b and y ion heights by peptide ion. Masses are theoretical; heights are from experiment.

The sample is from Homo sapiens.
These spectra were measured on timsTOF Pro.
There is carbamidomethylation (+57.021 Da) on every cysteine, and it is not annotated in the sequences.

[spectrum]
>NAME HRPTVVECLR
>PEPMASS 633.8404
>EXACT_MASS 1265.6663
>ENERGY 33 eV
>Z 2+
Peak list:
288.2030 [35] (y2)
294.1673 [100] (b2)
448.2337 [28] (y3)
492.2677 [58] (b4)
577.2762 [30] (y4)
591.3362 [42] (b5)
690.4045 [12] (b6)
775.4131 [79] (y6)
819.4471 [43] (b7)
973.5135 [67] (y8)
1092.5619 [14] (b9)

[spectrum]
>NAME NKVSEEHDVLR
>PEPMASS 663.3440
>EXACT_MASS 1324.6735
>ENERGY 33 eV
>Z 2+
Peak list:
243.1452 [90] (b2)
288.2030 [50] (y2)
342.2136 [100] (b3)
387.2714 [39] (y3)
429.2456 [33] (b4)
502.2984 [95] (y4)
558.2882 [78] (b5)
639.3573 [68] (y5)
687.3308 [11] (b6)
768.3999 [40] (y6)
824.3897 [67] (b7)
897.4424 [48] (y7)
939.4166 [99] (b8)
984.4745 [75] (y8)
1083.5430 [61] (y9)

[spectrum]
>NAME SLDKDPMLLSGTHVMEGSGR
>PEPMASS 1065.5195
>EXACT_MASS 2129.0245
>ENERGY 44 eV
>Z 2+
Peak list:
559.2722 [76] (b5)
636.2770 [100] (y6)
735.3454 [81] (y7)
1117.5055 [50] (y11)
1230.5896 [52] (y12)

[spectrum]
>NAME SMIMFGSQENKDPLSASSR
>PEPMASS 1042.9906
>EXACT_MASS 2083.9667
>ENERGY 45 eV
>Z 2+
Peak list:
332.1638 [40] (b3)
420.2201 [16] (y4)
463.2043 [100] (b4)
717.3890 [53] (y7)
754.3262 [69] (b7)
832.4159 [56] (y8)
1074.5538 [71] (y10)
1368.5923 [40] (b12)

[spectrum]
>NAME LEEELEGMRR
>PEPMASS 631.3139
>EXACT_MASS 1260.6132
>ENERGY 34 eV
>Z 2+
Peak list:
243.1339 [64] (b2)
372.1765 [62] (b3)
501.2191 [78] (b4)
519.2820 [100] (y4)
614.3032 [30] (b5)
743.3458 [30] (b6)
761.4087 [33] (y6)
800.3672 [14] (b7)
890.4512 [67] (y7)
1019.4938 [80] (y8)
1148.5365 [14] (y9)

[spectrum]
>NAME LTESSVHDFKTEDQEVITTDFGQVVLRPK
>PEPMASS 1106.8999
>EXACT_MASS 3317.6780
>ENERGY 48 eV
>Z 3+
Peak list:
400.2667 [37] (y3)
513.3508 [20] (y4)
522.3217 [56] (y9^2)
612.4191 [22] (y5)
617.3141 [21] (b6)
711.4875 [9] (y6)
737.4248 [22] (y13^2)
745.3439 [100] (b13^2)
786.9590 [46] (y14^2)
869.4000 [30] (b8)
873.8945 [11] (b15^2)
896.5676 [49] (y8)
923.4287 [62] (b16^2)
979.9707 [49] (b17^2)
1030.4945 [38] (b18^2)
1043.6360 [41] (y9)
1081.0184 [37] (b19^2)
1088.0682 [10] (y19^2)
1138.5319 [32] (b20^2)
1152.1157 [9] (y20^2)
1158.6630 [25] (y10)
1212.0660 [42] (b21^2)
1259.7107 [28] (y11)
1354.1403 [36] (b24^2)
1360.7583 [54] (y12)
1374.6536 [49] (b12)
1403.6746 [23] (b25^2)

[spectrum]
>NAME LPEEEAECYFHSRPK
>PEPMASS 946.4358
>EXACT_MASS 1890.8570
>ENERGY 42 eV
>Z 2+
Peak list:
469.2293 [27] (b4)
487.2987 [23] (y4)
624.3576 [100] (y5)
669.3090 [24] (b6)
798.3516 [26] (b7)
958.3823 [97] (b8)

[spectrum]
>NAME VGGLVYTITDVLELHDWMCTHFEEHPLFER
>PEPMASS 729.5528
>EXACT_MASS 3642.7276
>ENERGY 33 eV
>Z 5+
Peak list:
214.1186 [100] (b3)
327.2027 [35] (b4)
331.1870 [36] (y5^2)
426.2711 [27] (b5)
451.2299 [14] (y3)
564.3140 [31] (y4)
589.3344 [7] (b6)
661.3668 [40] (y5)
670.8228 [39] (y10^2)
690.3821 [12] (b7)
721.3466 [37] (y11^2)
798.4257 [14] (y6)
801.3619 [24] (y12^2)
863.4565 [29] (b16^2)
927.4683 [12] (y7)
959.9218 [43] (y14^2)
1017.4353 [21] (y15^2)
1056.5109 [26] (y8)
1085.9647 [25] (y16^2)
1142.5067 [12] (y17^2)
1203.5793 [15] (y9)
1207.0281 [19] (y18^2)
1340.6382 [6] (y10)
1421.1416 [13] (y22^2)